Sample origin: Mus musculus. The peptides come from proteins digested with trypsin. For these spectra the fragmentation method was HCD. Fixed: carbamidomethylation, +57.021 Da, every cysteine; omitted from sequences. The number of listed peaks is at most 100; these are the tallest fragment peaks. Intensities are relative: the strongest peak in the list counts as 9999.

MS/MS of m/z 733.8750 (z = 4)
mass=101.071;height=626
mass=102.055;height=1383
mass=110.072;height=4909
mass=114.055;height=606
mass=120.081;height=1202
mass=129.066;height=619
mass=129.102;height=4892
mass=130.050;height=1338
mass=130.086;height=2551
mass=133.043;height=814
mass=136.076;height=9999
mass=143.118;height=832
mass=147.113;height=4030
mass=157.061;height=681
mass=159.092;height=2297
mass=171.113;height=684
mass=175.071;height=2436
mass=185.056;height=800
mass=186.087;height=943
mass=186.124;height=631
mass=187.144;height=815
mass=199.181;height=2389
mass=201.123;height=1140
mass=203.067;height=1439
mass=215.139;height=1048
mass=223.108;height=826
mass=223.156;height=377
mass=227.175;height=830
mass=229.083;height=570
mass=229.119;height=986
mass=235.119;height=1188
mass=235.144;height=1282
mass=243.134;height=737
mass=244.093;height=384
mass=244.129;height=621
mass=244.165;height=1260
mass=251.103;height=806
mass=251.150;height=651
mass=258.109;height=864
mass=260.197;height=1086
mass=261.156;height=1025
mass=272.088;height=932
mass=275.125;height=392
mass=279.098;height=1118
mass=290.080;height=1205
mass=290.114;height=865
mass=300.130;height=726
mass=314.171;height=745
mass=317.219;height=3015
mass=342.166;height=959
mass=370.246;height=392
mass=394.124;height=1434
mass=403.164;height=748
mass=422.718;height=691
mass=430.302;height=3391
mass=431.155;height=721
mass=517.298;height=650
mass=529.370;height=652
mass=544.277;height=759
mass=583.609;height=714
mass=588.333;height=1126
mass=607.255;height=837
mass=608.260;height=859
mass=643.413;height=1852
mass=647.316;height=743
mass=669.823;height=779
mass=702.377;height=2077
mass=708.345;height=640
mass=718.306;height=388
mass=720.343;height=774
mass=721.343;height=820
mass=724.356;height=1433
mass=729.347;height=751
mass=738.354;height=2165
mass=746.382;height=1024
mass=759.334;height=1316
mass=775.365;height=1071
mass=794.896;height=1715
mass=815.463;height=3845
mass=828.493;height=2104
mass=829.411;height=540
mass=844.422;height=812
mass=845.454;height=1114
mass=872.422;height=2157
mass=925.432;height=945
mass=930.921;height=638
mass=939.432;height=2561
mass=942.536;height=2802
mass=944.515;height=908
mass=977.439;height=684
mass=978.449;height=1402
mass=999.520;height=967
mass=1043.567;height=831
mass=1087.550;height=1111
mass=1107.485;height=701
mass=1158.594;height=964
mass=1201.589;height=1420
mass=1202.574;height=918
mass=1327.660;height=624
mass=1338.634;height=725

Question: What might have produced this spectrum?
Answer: DSSAARNGLLTDHHICEINGQNVIGLK, 0.99

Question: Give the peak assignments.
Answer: 147.11 -> y1 +K, 260.20 -> y2 +L, 317.22 -> y3 +G, 430.30 -> y4 +I, 529.37 -> y5 +V, 643.41 -> y6 +N, 828.49 -> y8 +GQ, 942.54 -> y9 +N, 203.07 -> b2 +DS, 759.33 -> b8, 872.42 -> b9 +L, 1201.59 -> b12 +LTD, 1338.63 -> b13 +H, 669.82 -> b13++, 738.35 -> b14++ +H, 794.90 -> b15++ +I, 583.61 -> b16+++ +C, 939.43 -> b17++ +E, 721.34 -> b20+++ +ING, 129.10 -> y1-H2O, 130.09 -> y1-NH3, 1327.66 -> y12-NH3, 185.06 -> b2-H2O, 272.09 -> b3-H2O, 729.35 -> b14-H2O++, 930.92 -> b17-NH3++, 175.07 -> a2, 844.42 -> a9, 300.13 -> internal NGQ, 403.16 -> internal ICE, 101.07 -> imm. Q, 102.06 -> imm. E, 110.07 -> imm. H, 133.04 -> imm. C(cam)

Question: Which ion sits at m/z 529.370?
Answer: m/z 529.370 is assigned as y5, that is, the last 5 residues (VIGLK), charge 1+.

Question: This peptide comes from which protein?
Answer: Syntenin-1 (Sdcbp, O08992), residues 225 to 251.

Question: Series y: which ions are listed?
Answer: y1, y2, y3, y4, y5, y6, y8 and y9.